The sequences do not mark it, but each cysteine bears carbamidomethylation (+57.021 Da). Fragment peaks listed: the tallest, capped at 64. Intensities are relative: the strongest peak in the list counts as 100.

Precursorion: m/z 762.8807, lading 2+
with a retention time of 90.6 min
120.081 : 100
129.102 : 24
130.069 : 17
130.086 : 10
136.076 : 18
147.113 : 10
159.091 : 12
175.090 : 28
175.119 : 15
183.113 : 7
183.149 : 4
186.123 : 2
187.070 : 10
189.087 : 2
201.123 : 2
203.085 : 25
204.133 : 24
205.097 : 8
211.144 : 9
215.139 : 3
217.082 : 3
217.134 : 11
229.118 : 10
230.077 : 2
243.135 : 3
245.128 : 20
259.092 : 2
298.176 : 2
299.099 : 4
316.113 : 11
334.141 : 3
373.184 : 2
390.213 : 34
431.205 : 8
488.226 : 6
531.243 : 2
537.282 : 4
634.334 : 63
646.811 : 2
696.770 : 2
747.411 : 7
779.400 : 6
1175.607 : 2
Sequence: MAFGEELLPFWGK, 99%
Precursor error: -0.9 ppm
Intensity explained: 83%
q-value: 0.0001
Order not fixed by the main ion series: M1-A2, G4-L7
Peak assignments:
| m/z | ion |
|---|---|
| 147.11 | y1 |
| 204.13 | y2 |
| 390.21 | y3 |
| 537.28 | y4 |
| 634.33 | y5 |
| 747.41 | y6 |
| 1175.61 | y10 |
| 203.09 | b2 |
| 129.10 | y1-H2O |
| 130.09 | y1-NH3 |
| 186.12 | y2-H2O |
| 373.18 | y3-NH3 |
| 175.09 | a2 |
| 183.15 | LP-CO internal |
| 187.07 | GE internal |
| 205.10 | FG internal |
| 211.14 | LP internal |
| 215.14 | EL-CO internal |
| 217.13 | PF-CO internal |
| 243.14 | EL internal |
| 245.13 | PF internal |
| 259.09 | EE internal |
| 316.11 | GEE internal |
| 334.14 | FGE internal |
| 431.21 | PFW internal |
| 488.23 | PFWG internal |
| 120.08 | immonium F |
| 159.09 | immonium W |

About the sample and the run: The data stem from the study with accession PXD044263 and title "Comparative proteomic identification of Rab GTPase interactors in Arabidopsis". The sample is from Arabidopsis thaliana. Recorded for this sample: strain: Col-0; material: roots; treatment: naphthyl acetic acid; dose: 5 µM; time: 3 days after treatment (17 days growth); medium: 0.3x Murashige and Skoog, 1% sucrose, liquid; extract: anti-GFP co-immunoprecipitation of crosslinked microsomes. Proteins were subjected to digestion with trypsin. What were the spectra measured on? Q Exactive.